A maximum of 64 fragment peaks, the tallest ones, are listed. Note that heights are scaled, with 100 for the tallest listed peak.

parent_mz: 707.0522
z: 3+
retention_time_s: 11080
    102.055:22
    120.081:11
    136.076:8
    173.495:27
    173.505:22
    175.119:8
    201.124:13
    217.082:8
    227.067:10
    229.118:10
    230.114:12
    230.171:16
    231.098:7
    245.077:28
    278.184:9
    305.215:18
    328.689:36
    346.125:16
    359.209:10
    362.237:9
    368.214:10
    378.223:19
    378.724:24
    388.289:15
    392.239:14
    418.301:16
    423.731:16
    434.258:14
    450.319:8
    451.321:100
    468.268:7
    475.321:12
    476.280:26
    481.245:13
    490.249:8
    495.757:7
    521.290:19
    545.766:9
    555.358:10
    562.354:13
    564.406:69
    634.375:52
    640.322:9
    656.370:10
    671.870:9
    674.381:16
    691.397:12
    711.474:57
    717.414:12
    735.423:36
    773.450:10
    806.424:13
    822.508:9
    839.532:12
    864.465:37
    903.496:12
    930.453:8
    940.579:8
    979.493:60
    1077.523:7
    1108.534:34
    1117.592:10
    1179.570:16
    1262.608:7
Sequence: (tmtpro)-ESLTEDEATQFLK(tmtpro)
Match probability: 99%
Also possible: none close
Modifications: a TMTpro tag on the N-terminus and a TMTpro tag on K13; Calculated mass: 2118.1342 Da; Error: +0.3 ppm; Matched intensity: 58%; Bonds covered: 12 of 12; From protein: Death-associated protein kinase 3 (Dapk3, O54784); Location: 109-121; Order not shown by the fragments: none
Interpreted peaks:
immonium E	102.055
immonium F	120.081
int SL	201.124
int ED-CO	217.082
int ED-H2O	227.067
int TQ	230.114
int TE	231.098
int ED	245.077
cleaved tag	305.215
int TED	346.125
b1	434.258
y1	451.321
b2	521.290
y2	564.406
b3	634.375
y3	711.474
b4-H2O	717.414
b4	735.423
y4-NH3	822.508
y4	839.532
b5	864.465
y5	940.579
b6	979.493
b7	1108.534
b8	1179.570
b9-H2O	1262.608

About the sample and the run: Sampled organism(s): Mus musculus. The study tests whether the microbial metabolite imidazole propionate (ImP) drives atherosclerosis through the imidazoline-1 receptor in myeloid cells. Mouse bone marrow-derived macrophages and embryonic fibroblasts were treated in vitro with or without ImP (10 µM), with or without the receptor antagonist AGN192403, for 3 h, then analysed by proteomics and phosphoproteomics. Enzymatic digestion was performed using trypsin. MS/MS on Orbitrap Fusion, fragmentation by HCD.